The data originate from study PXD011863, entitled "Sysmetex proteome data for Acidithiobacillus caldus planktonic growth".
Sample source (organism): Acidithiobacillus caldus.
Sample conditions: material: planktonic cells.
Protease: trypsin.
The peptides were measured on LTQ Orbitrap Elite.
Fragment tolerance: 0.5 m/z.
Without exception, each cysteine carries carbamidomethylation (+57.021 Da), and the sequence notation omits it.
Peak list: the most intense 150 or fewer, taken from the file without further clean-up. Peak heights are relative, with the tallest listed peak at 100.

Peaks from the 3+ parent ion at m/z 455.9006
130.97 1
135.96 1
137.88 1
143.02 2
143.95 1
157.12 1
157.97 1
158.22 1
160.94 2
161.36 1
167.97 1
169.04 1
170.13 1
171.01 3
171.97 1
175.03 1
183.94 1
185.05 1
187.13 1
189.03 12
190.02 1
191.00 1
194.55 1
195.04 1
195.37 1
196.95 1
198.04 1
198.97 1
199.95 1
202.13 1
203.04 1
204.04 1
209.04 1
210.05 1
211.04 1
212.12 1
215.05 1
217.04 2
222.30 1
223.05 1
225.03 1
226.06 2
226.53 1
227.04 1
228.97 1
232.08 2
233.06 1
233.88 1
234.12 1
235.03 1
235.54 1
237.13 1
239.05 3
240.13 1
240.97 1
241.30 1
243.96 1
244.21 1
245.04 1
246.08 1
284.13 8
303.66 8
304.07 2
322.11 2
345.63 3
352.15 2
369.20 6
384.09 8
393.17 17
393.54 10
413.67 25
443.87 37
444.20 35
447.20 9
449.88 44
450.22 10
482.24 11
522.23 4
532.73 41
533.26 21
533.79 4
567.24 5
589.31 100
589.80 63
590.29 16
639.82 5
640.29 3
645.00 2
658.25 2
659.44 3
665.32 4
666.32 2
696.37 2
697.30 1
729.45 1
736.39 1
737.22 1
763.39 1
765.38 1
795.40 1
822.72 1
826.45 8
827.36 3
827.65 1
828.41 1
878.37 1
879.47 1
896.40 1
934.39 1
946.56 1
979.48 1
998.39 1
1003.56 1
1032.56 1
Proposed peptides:
1) STITHPASTTHGR [very high]
PTMs: none; Cleavages seen: 7 of 12; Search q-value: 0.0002
What each peak is: y11(2+) at 589.31, precursor-18(3+) at 449.88, y10(2+) at 532.73, y8(2+) at 413.67, y11(3+) at 393.17, b2 at 189.03, y9(2+) at 482.24, b3-18 at 284.13, y8 at 826.45, y3 at 369.20, y12(2+) at 639.82, b5-18 at 522.23, y8 M+1 at 827.36, b2-18 at 171.01, y6 at 658.25, y3-17 at 352.15, y9(3+) at 322.11